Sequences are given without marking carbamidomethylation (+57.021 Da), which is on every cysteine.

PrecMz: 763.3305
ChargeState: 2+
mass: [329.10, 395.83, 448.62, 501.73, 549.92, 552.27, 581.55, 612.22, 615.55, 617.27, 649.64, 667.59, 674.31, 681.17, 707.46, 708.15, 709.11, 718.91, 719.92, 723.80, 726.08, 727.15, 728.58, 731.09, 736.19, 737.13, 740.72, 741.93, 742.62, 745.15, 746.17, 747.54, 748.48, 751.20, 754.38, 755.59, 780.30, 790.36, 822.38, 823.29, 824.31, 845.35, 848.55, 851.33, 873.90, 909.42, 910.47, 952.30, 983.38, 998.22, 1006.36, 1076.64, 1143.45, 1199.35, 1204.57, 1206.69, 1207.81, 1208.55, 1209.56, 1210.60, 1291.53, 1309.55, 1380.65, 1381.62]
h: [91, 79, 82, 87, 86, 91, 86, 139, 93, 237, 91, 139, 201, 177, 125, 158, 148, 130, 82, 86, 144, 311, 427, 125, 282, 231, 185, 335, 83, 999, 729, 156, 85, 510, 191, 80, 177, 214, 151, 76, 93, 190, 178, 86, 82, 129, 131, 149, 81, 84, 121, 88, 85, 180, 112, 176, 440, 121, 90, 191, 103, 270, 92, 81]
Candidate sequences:
  M(+15.99)GDPSLEVTEEM(+15.99)R - high
PTMs: oxidation on M1 and oxidation on M12 | Chemical formula: C60H100N16O26S2 | Calculated mass: 1524.6436 Da | Backbone bonds with an ion: 5 of 12 | From protein: STI1 domain-containing protein (KP509_05G013500, A0A8T2UR01) | Residues: 112-124 | Organism: Ceratopteris richardii
Fragment ions:
617.27: b6
681.17: y5
754.38: prec-H2O(2+)
780.30: y6
845.35: b8
909.42: y7
1204.57: b11
1206.69: y10

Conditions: Sample from Ceratopteris richardii. Sample conditions: run type: fraction series; material: frond extract; extract: native extract, size exclusion chromatography. Digestion was done with trypsin. Run on Orbitrap Fusion. Low-resolution MS/MS; allow 0.5 m/z on fragment masses.